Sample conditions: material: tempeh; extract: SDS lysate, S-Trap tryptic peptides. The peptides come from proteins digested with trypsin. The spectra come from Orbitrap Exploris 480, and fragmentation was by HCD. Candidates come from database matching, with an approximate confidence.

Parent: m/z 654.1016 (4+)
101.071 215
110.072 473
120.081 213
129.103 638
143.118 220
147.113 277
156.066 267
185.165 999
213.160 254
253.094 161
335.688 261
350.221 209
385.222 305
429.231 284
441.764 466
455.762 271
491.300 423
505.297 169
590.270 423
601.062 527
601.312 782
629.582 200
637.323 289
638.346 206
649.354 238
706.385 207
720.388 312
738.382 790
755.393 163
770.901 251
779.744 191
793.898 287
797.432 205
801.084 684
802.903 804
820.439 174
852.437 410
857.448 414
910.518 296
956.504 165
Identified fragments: none made
Candidates, best first: no reliable match
Neutral mass: 2612.377 Da